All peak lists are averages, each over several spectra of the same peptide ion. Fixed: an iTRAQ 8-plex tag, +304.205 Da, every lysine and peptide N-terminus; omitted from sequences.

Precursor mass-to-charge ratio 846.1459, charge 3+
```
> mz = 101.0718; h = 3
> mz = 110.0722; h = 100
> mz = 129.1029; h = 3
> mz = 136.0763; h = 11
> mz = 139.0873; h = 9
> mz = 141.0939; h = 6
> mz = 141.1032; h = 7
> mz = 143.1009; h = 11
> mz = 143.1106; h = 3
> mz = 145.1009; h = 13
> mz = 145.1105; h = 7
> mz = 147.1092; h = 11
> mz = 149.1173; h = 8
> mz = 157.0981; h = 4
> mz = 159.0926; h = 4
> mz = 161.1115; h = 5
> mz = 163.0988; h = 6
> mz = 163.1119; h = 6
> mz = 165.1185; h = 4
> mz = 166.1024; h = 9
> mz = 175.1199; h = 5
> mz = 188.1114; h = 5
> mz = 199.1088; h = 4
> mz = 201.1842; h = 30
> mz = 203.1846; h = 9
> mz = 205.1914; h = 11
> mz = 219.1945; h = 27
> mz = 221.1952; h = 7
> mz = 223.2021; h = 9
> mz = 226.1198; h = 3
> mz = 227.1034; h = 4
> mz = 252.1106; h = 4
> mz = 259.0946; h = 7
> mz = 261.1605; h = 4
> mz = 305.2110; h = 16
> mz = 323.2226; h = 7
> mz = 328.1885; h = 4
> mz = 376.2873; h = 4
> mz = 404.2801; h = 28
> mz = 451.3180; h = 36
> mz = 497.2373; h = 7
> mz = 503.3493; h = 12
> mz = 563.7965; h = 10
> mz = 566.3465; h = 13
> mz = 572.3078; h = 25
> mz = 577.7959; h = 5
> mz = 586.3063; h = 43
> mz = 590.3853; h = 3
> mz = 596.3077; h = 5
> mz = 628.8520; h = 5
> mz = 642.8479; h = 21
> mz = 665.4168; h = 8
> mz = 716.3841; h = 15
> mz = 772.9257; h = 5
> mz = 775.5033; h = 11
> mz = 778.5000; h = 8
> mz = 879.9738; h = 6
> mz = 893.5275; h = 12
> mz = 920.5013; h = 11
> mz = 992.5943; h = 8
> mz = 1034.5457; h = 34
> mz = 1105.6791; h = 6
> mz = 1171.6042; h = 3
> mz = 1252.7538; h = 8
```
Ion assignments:
y1 +K 451.3180
y2 +D 566.3465
y3 +V 665.4168
y4 +L 778.5000
y5 +D 893.5275
y6 +V 992.5943
y7 +L 1105.6791
y8 +F 1252.7538
b1 +V 404.2801
b2 +V 503.3493
b3 +S 590.3853
b7 920.5013
b8 +N 1034.5457
b9 +H 1171.6042
b9 2+ 586.3063
b10 2+ +L 642.8479
b11 2+ +F 716.3841
b12 2+ +L 772.9257
b14 2+ +VD 879.9738
b9-NH3 2+ 577.7959
a1 376.2873
internal NH 252.1106
internal LF 261.1605
internal LVD 328.1885
immonium H 110.0722
cleaved tag 305.2110
Proposed sequence: VVSGGTDNHLFLVDLVDK - 99%
Modified residues: only the fixed ones | Elemental formula: C100[13C]14H186N28[15N]2O34 | Theoretical neutral mass: 2535.4158 Da | Explained intensity: 56% | Protein match: Serine hydroxymethyltransferase (glyA, P0A825) | Order not fixed by the main ion series: G4-D7

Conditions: The specimen is from Escherichia coli. Note that fragmentation was by HCD.